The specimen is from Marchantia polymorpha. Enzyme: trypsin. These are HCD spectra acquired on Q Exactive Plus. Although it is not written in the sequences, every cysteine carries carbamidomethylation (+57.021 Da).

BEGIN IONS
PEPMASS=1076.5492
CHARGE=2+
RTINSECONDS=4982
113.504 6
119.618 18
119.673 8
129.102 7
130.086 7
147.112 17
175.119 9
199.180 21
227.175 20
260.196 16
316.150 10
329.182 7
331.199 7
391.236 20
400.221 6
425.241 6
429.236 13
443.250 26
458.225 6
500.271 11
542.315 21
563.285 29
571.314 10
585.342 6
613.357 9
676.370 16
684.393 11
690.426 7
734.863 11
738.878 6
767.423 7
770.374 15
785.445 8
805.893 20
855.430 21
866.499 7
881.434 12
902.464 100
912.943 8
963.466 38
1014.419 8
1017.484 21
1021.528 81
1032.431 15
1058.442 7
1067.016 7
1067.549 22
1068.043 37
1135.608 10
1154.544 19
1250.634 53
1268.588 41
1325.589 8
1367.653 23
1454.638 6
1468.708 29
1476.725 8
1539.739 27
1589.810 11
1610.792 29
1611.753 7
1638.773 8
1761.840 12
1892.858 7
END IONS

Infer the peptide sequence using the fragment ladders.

The neutral mass of the precursor (m/z 1076.5492, 2+) is 2151.084 Da.

Reading from the C-terminal end, the y series starts at water plus a proton (19.018):
y1 147.112: +128.094 = K
y2 260.196: +113.084 = L/I
y3 391.236: +131.040 = M
y5 563.285: +172.049 = perhaps D + G (order unknown)
y6 676.370: +113.085 = L/I
y8 902.464: +226.094 = perhaps E + P (order unknown)
y9 1017.484: +115.020 = D
y10 1154.544: +137.060 = H
y11 1268.588: +114.044 = N
y12 1367.653: +99.065 = V
y13 1468.708: +101.055 = T
y14 1539.739: +71.031 = A
y15 1610.792: +71.053 = A
How far from the last y ion to MH+? 541.30 = unidentified residues

b ladder, starting at 1.007 for a proton, read from the N-terminus:
b2 227.175: +226.168 = possibly L/I + L/I
b4 443.250: +216.075 = perhaps D + T, or E + S (order unknown)
b5 542.315: +99.065 = V
b6 613.357: +71.042 = A
b7 684.393: +71.036 = A
b8 785.445: +101.052 = T
b 1135.608: +350.163 = unidentified residues
b 1250.634: +115.026 = D
b 1476.725: +226.091 = perhaps E + P (order unknown)
b 1589.810: +113.085 = L/I
b 1761.840: +172.030 = perhaps D + G (order unknown)
Difference between MH+ less water and the last b ion: 372.24 = unidentified residues

So far the sequence reads <gap 226.168><gap 216.075>VAATVNHD<gap 226.091>L<gap 172.030>MLK, with masses in place of the unread parts. L stands for leucine or isoleucine, which have the same mass.

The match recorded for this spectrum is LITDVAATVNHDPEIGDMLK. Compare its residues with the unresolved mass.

LI accounts for the 226.168 gap (calc. 226.168).
TD accounts for the 216.075 gap (calc. 216.075).
PE accounts for the 226.091 gap (calc. 226.095).
GD accounts for the 172.030 gap (calc. 172.048).
Total: 2151.088 Da calculated, 2151.084 Da from the precursor.

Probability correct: 99%
Ion assignments:
mz,ion
902.464,y(8)
1250.634,b(12)
1268.588,y(11)
963.466,y(18)(2+)
1068.043,precursor-NH3(2+)
1468.708,y(13)
563.285,y(5)
1610.792,y(15)
1539.739,y(14)
443.250,b(4)
1367.653,y(12)
1067.549,precursor-H2O(2+)
855.430,y(16)(2+)
542.315,b(5)
199.180,a(2)
1017.484,y(9)
227.175,b(2)
805.893,y(15)(2+)
391.236,y(3)
1154.544,y(10)
147.112,y(1)
676.370,y(6)
260.196,y(2)
770.374,y(14)(2+)
429.236,int. ITDV
881.434,b(17)(2+)
1761.840,b(17)
684.393,b(7)
1589.810,b(15)
734.863,y(13)(2+)
1135.608,b(11)
316.150,int. TDV
613.357,b(6)
1476.725,b(14)
785.445,b(8)
912.943,y(17)(2+)
767.423,b(8)-H2O
866.499,b(9)-H2O
130.086,y(1)-NH3
129.102,y(1)-H2O
738.878,b(14)(2+)
425.241,b(4)-H2O